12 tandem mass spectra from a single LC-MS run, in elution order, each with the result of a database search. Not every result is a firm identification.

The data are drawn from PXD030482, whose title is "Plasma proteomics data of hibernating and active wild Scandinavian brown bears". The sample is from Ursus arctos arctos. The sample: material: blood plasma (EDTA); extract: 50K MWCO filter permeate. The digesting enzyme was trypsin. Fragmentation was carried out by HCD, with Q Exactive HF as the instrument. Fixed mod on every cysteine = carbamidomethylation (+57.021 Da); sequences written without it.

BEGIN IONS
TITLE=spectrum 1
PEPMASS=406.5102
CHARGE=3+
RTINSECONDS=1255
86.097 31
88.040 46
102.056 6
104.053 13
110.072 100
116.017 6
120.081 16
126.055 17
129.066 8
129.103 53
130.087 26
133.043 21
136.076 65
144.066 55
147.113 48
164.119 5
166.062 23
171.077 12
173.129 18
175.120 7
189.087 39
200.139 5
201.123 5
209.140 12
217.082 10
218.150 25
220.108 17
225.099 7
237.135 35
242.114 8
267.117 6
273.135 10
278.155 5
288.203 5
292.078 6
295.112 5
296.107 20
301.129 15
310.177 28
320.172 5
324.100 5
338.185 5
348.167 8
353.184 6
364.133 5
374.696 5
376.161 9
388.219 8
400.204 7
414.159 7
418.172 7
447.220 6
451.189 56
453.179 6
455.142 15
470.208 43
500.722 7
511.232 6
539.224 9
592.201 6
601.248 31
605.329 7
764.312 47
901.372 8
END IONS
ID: DTVHYMCYK isolated at M+1
Reliability: confident
Other possibilities: -
Elemental formula: C53H77N13O16S2
Intensity explained: 69%
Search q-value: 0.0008
Fragment assignments:
* 88.040 = a1+
* 104.053 = immonium M
* 110.072 = immonium H
* 129.103 = y1-H2O+
* 130.087 = y1-NH3+
* 133.043 = immonium C(cam)
* 136.076 = immonium Y
* 147.113 = y1+
* 173.129 = int TV-CO
* 189.087 = a2+
* 201.123 = int TV
* 209.140 = int VH-CO
* 217.082 = b2+
* 237.135 = int VH
* 267.117 = int YM-CO
* 292.078 = int MC
* 295.112 = int YM
* 296.107 = int CY-CO
* 301.129 = y4++
* 310.177 = y2+
* 320.172 = int TVH-H2O
* 324.100 = int CY
* 338.185 = int TVH
* 451.189 = y6++
* 453.179 = y3-NH3+
* 455.142 = int YMC
* 470.208 = y3+
* 500.722 = y7++
* 592.201 = int HYMC
* 601.248 = y4+
* 764.312 = y5+
* 901.372 = y6+

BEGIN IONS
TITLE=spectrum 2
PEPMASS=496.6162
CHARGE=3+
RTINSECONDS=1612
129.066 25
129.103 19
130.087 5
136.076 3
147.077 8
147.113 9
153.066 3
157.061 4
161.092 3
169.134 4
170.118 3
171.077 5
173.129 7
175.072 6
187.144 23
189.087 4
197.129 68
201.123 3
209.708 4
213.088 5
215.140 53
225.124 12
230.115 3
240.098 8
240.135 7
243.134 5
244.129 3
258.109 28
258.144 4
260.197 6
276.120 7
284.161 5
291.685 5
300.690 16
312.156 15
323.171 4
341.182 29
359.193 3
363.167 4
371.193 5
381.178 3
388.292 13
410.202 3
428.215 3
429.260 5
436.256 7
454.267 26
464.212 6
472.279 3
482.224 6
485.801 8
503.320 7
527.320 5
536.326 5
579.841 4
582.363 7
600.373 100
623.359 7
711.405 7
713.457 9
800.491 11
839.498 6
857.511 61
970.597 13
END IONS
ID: EISSTLGSIPDKLK
Reliability: confident
Other possibilities: -
Elemental formula: C65H114N16O23
Intensity explained: 74%
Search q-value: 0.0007
Cleavage: one end was not made by the enzyme
Fragment assignments:
* 129.103 = y1-H2O+
* 130.087 = y1-NH3+
* 147.077 = int SS-CO
* 147.113 = y1+
* 157.061 = int SS-H2O
* 161.092 = int ST-CO
* 171.077 = int ST-H2O
* 173.129 = int IS-CO
* 175.072 = int SS
* 189.087 = int ST
* 201.123 = int IS
* 213.088 = int PD
* 215.140 = a2+
* 225.124 = b2-H2O+
* 240.135 = int LGS-H2O
* 243.134 = b2+
* 244.129 = int DK
* 258.109 = int SST-H2O
* 258.144 = int LGS
* 260.197 = y2+
* 276.120 = int SST
* 291.685 = y5-H2O++
* 300.690 = y5++
* 312.156 = b3-H2O+
* 341.182 = int PDK
* 359.193 = int STLG
* 388.292 = y3+
* 429.260 = y8++
* 454.267 = int IPDK
* 485.801 = y9++
* 503.320 = y4+
* 527.320 = y10-H2O++
* 536.326 = y10++
* 579.841 = y11++
* 582.363 = y5-H2O+
* 600.373 = y5+
* 623.359 = y12++
* 713.457 = y6+
* 800.491 = y7+
* 839.498 = y8-H2O+
* 857.511 = y8+
* 970.597 = y9+

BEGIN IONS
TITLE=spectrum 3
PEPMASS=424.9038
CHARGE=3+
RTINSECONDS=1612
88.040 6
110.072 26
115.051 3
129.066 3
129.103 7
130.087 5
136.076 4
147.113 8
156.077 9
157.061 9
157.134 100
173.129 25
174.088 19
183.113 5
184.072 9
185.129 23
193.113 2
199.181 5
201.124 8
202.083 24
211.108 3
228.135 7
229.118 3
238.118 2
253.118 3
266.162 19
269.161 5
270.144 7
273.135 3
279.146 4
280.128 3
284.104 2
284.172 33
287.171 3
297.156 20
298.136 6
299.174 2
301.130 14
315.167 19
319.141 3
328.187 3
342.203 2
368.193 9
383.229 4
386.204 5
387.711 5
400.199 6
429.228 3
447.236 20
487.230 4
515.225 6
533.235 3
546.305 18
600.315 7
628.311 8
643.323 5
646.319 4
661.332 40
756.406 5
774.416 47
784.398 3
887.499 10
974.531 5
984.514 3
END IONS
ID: no peptide assigned

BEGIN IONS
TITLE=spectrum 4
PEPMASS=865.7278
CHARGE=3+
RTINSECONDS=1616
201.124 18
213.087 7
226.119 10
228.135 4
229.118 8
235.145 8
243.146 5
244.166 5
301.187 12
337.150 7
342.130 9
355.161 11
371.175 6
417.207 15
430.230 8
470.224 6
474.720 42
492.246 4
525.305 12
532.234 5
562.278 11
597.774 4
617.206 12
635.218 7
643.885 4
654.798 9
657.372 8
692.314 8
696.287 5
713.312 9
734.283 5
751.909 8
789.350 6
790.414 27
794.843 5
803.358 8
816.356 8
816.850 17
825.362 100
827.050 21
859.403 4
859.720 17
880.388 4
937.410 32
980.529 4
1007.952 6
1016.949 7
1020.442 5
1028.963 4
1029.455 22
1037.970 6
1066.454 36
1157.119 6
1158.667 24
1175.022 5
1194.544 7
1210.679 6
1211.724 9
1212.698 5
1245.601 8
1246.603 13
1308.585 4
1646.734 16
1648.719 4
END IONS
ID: DLSGFPGSLN(+0.98)RQEEDDRDCINR isolated at M+1
Reliability: probable
Other possibilities: -
Elemental formula: C104H164N34O42S
Intensity explained: 33%
Fragment assignments:
* 201.124 = a2+
* 229.118 = b2+
* 355.161 = b4-H2O+
* 417.207 = y6++
* 470.224 = int PGSLN(+0.98)
* 474.720 = y7++
* 532.234 = y8++
* 562.278 = y4+
* 789.350 = y20+++
* 794.843 = y12-NH3++
* 803.358 = y12++
* 827.050 = y21+++
* 859.720 = precursor-NH3+++
* 1007.952 = b18-H2O++
* 1016.949 = b18++
* 1028.963 = y17-H2O++
* 1029.455 = y17-NH3++
* 1037.970 = y17++
* 1175.022 = y20-NH3++
* 1646.734 = b15+

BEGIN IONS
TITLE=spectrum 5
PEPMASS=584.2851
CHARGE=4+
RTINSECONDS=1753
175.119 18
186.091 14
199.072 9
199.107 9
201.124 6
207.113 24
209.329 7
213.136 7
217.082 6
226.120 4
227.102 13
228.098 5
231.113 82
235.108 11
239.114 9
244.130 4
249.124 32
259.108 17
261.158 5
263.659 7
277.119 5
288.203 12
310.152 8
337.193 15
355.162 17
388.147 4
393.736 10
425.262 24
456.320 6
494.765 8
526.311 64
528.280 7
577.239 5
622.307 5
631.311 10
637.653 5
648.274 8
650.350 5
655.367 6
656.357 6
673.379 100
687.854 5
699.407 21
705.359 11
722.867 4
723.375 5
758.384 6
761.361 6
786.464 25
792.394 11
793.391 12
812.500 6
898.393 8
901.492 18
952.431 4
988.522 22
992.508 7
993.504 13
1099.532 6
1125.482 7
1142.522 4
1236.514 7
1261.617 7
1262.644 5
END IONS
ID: EFESRTHALGSESDIFTHLR isolated at M+2
Reliability: probable
Other possibilities: -
Elemental formula: C101H154N30O34
Intensity explained: 55%
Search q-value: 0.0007
Fragment assignments:
* 175.119 = y1+
* 199.072 = int ES-H2O
* 213.136 = y3++
* 217.082 = int ES
* 239.114 = int TH
* 249.124 = a2+
* 259.108 = b2-H2O+
* 263.659 = y4++
* 277.119 = b2+
* 288.203 = y2+
* 310.152 = int THA
* 337.193 = y5++
* 388.147 = b3-H2O+
* 393.736 = y6++
* 425.262 = y3+
* 494.765 = y8++
* 526.311 = y4+
* 622.307 = y11-H2O++
* 631.311 = y11++
* 655.367 = y5-H2O+
* 656.357 = y5-NH3+
* 673.379 = y5+
* 687.854 = y12++
* 723.375 = y13++
* 786.464 = y6+
* 901.492 = y7+
* 988.522 = y8+
* 1261.617 = y11+

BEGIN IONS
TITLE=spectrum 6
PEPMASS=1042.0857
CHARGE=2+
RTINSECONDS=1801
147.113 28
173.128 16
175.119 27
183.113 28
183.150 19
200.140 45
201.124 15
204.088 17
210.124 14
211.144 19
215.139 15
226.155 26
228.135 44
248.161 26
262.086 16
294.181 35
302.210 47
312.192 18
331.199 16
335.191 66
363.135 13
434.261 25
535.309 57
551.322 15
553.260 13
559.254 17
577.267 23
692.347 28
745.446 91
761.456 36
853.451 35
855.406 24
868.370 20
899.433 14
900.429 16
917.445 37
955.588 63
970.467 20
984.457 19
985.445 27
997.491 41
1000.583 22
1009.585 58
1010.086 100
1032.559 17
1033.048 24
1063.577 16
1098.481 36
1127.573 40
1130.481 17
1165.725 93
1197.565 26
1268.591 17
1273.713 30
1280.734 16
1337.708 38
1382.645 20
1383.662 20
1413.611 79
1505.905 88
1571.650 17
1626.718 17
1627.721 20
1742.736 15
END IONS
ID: LTM(+15.99)NTPKDPLPLPITVSTK isolated at M+1
Reliability: confident
Other possibilities: -
Elemental formula: C93H160N22O29S
Intensity explained: 54%
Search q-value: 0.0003
Fragment assignments:
* 147.113 = y1+
* 215.139 = b2+
* 248.161 = y2+
* 294.181 = int PIT-H2O
* 312.192 = int PIT
* 335.191 = y3+
* 363.135 = int TM(+15.99)N
* 434.261 = y4+
* 535.309 = y5+
* 551.322 = int PKDPL
* 559.254 = b5-H2O+
* 577.267 = b5+
* 745.446 = y7+
* 899.433 = b8-H2O+
* 900.429 = b8-NH3+
* 917.445 = b8+
* 955.588 = y9+
* 1009.585 = precursor-CH4SO++
* 1010.086 = precursor-CH4SO++ 13C
* 1032.559 = precursor-H2O++
* 1033.048 = precursor-NH3++
* 1063.577 = b10-CH4SO+
* 1127.573 = b10+
* 1165.725 = y11+
* 1273.713 = b12-CH4SO+
* 1280.734 = y12+
* 1337.708 = b12+
* 1505.905 = y14+

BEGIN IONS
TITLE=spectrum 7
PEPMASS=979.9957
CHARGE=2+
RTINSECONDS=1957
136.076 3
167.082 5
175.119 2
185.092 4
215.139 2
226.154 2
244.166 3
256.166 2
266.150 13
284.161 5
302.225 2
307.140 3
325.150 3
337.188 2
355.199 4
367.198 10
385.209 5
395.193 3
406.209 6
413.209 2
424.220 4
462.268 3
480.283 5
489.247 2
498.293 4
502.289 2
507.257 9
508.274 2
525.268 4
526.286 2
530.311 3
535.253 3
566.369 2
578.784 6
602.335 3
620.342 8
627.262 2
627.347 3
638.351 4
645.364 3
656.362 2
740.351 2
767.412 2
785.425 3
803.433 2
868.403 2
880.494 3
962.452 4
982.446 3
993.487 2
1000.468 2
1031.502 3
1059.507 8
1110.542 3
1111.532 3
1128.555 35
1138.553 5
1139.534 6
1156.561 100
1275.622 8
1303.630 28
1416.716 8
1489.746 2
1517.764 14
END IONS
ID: SAPSVTLFPPSS(+27.99)EELGANK
Reliability: unlikely
Other possibilities: -
Fragment assignments:
* 167.082 = int PS-H2O
* 185.092 = int PS
* 215.139 = int TL
* 266.150 = int PSV-H2O
* 284.161 = int PSV
* 325.150 = b4-H2O+
* 355.199 = int APSV
* 424.220 = b5-H2O+
* 525.268 = b6-H2O+
* 578.784 = y11++
* 638.351 = b7-H2O+
* 645.364 = int PSVTLF
* 656.362 = b7+
* 785.425 = b8-H2O+
* 803.433 = b8+
* 962.452 = y9+
* 1059.507 = y10+
* 1138.553 = y11-H2O+
* 1139.534 = y11-NH3+
* 1156.561 = y11+
* 1303.630 = y12+
* 1416.716 = y13+
* 1517.764 = y14+

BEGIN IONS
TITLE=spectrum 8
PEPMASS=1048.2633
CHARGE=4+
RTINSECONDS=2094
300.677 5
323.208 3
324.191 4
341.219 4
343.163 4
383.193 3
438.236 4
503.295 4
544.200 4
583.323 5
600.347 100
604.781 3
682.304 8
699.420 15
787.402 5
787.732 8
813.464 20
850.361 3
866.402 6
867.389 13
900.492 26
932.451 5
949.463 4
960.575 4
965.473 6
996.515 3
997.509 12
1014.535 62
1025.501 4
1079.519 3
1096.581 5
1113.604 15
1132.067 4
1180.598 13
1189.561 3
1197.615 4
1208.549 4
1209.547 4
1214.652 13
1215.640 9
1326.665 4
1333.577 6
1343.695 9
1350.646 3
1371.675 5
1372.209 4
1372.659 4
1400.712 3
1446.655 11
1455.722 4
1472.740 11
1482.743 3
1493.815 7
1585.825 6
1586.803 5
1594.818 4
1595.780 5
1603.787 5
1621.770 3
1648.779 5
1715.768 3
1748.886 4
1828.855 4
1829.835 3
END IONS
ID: QVIDNENAVNEYSSELEKHQLYIEETVNSNVPTNLR isolated at M+1
Reliability: probable
Other possibilities: -
Elemental formula: C179H282N50O66
Intensity explained: 74%
Fragment assignments:
* 300.677 = y5++
* 323.208 = b3-H2O+
* 324.191 = b3-NH3+
* 341.219 = b3+
* 343.163 = int IDN
* 438.236 = b4-H2O+
* 503.295 = y4+
* 583.323 = y5-NH3+
* 600.347 = y5+
* 682.304 = b6-NH3+
* 699.420 = y6+
* 813.464 = y7+
* 866.402 = b8-H2O+
* 867.389 = b8-NH3+
* 900.492 = y8+
* 949.463 = b24+++
* 965.473 = b9-H2O+
* 997.509 = y9-NH3+
* 1014.535 = y9+
* 1079.519 = b10-H2O+
* 1096.581 = y10-NH3+
* 1113.604 = y10+
* 1197.615 = y11-NH3+
* 1208.549 = b11-H2O+
* 1209.547 = b11-NH3+
* 1214.652 = y11+
* 1326.665 = y12-NH3+
* 1343.695 = y12+
* 1350.646 = b23-NH3++
* 1400.712 = y24++
* 1455.722 = y13-NH3+
* 1472.740 = y13+
* 1585.825 = y14+
* 1603.787 = y27++
* 1748.886 = y15+

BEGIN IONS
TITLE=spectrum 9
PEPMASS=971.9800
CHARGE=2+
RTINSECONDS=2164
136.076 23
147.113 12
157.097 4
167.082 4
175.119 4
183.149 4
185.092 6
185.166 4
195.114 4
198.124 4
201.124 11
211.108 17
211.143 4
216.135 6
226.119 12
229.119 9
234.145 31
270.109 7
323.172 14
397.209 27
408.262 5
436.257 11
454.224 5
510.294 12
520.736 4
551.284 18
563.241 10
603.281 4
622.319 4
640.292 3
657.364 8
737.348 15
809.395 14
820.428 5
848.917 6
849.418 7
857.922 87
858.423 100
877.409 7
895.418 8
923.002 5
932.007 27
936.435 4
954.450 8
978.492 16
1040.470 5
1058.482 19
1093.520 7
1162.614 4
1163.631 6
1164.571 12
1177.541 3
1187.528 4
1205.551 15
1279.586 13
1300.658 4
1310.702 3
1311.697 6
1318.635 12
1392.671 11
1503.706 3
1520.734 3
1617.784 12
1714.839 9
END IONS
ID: (+26.02)-TTPPQLDADGTYFLYSK
Reliability: probable
Other possibilities: -
Intensity explained: 69%
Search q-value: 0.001
Fragment assignments:
* 136.076 = immonium Y
* 147.113 = y1+
* 195.114 = int PP
* 198.124 = int PQ-CO
* 201.124 = a2+
* 211.108 = b2-H2O+
* 216.135 = y2-H2O+
* 226.119 = int PQ
* 229.119 = b2+
* 234.145 = y2+
* 323.172 = int PPQ
* 397.209 = y3+
* 436.257 = int PPQL
* 510.294 = y4+
* 551.284 = b5+
* 622.319 = int PPQLDA
* 640.292 = y11++
* 657.364 = y5+
* 809.395 = y14++
* 820.428 = y6+
* 848.917 = y15-H2O++
* 849.418 = y15-H2O++ 13C
* 857.922 = y15++
* 858.423 = y15++ 13C
* 978.492 = y8+
* 1093.520 = y9+
* 1279.586 = y11+
* 1392.671 = y12+
* 1503.706 = y13-NH3+
* 1520.734 = y13+
* 1617.784 = y14+
* 1714.839 = y15+

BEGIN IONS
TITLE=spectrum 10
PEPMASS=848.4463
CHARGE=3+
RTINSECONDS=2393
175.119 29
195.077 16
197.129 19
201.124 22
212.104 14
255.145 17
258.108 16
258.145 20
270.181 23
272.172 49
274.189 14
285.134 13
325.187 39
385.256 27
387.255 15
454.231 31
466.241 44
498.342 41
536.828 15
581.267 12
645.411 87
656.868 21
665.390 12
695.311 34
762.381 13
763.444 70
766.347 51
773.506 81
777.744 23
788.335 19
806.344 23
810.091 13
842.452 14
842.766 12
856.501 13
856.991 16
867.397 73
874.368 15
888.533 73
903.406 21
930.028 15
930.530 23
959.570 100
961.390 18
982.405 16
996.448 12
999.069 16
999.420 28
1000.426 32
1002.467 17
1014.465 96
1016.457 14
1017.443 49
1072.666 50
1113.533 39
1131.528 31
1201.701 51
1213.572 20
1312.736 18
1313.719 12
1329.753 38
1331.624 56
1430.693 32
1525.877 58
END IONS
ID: NPN(+0.98)GYHFSVPVQELADKFIIPR isolated at M+1
Reliability: probable
Other possibilities: -
Elemental formula: C118H176N30O33
Intensity explained: 59%
Fragment assignments:
* 175.119 = y1+
* 195.077 = b2-NH3+
* 197.129 = int VP
* 212.104 = b2+
* 255.145 = y2-NH3+
* 258.108 = int QE
* 272.172 = y2+
* 285.134 = int HF
* 325.187 = int PVQ
* 385.256 = y3+
* 387.255 = y6++
* 454.231 = int PVQE
* 498.342 = y4+
* 536.828 = y9++
* 645.411 = y5+
* 656.868 = y11-NH3++
* 665.390 = y11++
* 763.444 = y13++
* 773.506 = y6+
* 777.744 = y20+++
* 810.091 = y21+++
* 856.501 = y15++
* 888.533 = y7+
* 930.028 = y16++
* 930.530 = y16++ 13C
* 959.570 = y8+
* 1000.426 = b9-NH3+
* 1017.443 = b9+
* 1072.666 = y9+
* 1201.701 = y10+
* 1213.572 = b11+
* 1312.736 = y11-NH3+
* 1329.753 = y11+
* 1525.877 = y13+

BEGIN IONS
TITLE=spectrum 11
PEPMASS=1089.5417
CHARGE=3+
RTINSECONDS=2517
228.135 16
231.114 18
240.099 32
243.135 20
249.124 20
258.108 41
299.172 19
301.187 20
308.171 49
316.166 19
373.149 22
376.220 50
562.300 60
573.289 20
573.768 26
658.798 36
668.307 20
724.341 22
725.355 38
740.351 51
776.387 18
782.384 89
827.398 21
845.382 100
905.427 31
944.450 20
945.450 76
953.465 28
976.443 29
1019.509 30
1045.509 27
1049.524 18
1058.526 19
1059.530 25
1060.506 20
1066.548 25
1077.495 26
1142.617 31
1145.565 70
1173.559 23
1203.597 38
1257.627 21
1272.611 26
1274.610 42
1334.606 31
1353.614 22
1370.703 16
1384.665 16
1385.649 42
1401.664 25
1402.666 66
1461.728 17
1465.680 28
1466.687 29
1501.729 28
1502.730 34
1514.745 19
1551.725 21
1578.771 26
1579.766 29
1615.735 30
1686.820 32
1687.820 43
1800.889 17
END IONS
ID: LETPDFELFKDGVTQ(+0.98)ELVHLNVPAMEHR isolated at M+1
Reliability: likely
Other possibilities: LETPDFELFKDGVTQELVHLNVPAMEHR isolated at M+2 (unlikely)
Fragment assignments, taking the likeliest candidate:
* 243.135 = b2+
* 740.351 = y6+
* 945.450 = b8+
* 953.465 = y8+
* 1049.524 = y9-NH3+
* 1066.548 = y9+
* 1203.597 = y10+
* 1461.728 = y25++

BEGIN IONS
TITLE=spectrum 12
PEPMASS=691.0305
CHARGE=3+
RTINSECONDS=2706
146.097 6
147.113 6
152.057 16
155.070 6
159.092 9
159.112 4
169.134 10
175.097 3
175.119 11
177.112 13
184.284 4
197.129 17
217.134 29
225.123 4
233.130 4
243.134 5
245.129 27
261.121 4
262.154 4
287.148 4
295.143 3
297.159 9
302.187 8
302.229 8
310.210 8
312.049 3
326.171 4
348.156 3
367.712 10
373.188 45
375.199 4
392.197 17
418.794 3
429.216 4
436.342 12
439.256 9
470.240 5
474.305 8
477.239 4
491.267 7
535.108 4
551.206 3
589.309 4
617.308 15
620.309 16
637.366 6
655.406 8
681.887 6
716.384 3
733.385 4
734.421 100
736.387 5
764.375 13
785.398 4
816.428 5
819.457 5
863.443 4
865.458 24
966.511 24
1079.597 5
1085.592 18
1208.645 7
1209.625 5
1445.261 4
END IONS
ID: (+26.02)-AFQPFFVELTMPYSVIR
Reliability: probable
Other possibilities: -
Intensity explained: 62%
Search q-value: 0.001
Fragment assignments:
* 175.119 = y1+
* 217.134 = a2+
* 225.123 = int EL-H2O
* 233.130 = int PY-CO
* 243.134 = int EL
* 245.129 = b2+
* 261.121 = int PY
* 295.143 = int FF
* 348.156 = int PYS
* 367.712 = y6++
* 373.188 = b3+
* 392.197 = int PFF
* 470.240 = b4+
* 474.305 = y4+
* 491.267 = int PFFV
* 589.309 = a5+
* 617.308 = b5+
* 620.309 = int PFFVE
* 637.366 = y5+
* 734.421 = y6+
* 736.387 = a6+
* 764.375 = b6+
* 863.443 = b7+
* 865.458 = y7+
* 966.511 = y8+
* 1079.597 = y9+
* 1208.645 = y10+